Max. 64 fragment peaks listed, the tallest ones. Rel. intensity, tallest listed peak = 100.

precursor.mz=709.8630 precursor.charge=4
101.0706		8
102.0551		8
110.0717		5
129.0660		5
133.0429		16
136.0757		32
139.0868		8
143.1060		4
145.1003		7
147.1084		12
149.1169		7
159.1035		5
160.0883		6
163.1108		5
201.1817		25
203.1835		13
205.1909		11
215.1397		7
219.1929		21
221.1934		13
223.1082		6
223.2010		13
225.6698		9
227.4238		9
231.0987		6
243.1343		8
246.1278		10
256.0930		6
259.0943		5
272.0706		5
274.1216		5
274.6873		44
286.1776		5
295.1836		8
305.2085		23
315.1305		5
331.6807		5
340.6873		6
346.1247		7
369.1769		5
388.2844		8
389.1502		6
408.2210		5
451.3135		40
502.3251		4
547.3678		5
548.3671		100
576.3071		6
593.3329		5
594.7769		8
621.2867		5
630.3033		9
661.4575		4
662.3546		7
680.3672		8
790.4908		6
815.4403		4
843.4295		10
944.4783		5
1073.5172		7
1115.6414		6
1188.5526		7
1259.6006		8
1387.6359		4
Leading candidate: K(itraq8)C(cam)SYTEDAQC(cam)IDGTIEIPK(itraq8)
Conf.: leaning
Not ruled out: (itraq8)-KC(cam)SYTEDAQC(cam)IDGTIEIPK(itraq8) (doubtful)
The site of the modification is ambiguous.
From protein: Beta-2-glycoprotein 1 (APOH, A0A452FXZ3) | Position in protein: 316-334 | Organism: Capra hircus
Identified fragments, assuming the first:
m/z 451.3135: y1
m/z 548.3671: y2
m/z 274.6873: y2^2+
m/z 661.4575: y3
m/z 790.4908: y4
m/z 593.3329: b2
m/z 680.3672: b3
m/z 340.6873: b3^2+
m/z 843.4295: b4
m/z 944.4783: b5
m/z 1073.5172: b6
m/z 1188.5526: b7
m/z 594.7769: b7^2+
m/z 1259.6006: b8
m/z 630.3033: b8^2+
m/z 1387.6359: b9
m/z 576.3071: b2-NH3
m/z 662.3546: b3-H2O
m/z 331.6807: b3-H2O^2+
m/z 621.2867: b8-H2O^2+
m/z 815.4403: a4
m/z 215.1397: internal TI
m/z 231.0987: internal TE
m/z 243.1343: internal IE
m/z 246.1278: internal C(cam)I-CO
m/z 274.1216: internal C(cam)I
m/z 315.1305: internal DAQ
m/z 346.1247: internal TED
m/z 389.1502: internal C(cam)ID
m/z 101.0706: Q immonium
m/z 102.0551: E immonium
m/z 133.0429: C(cam) immonium
m/z 136.0757: Y immonium
m/z 305.2085: whole tag

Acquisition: organism=Capra hircus. The sample: strain: Anhui white goat; material: ovary; itraq mix: prepubertal and pubertal ovaries. Proteins were digested with trypsin. Tandem mass spectra were obtained on Q Exactive HF.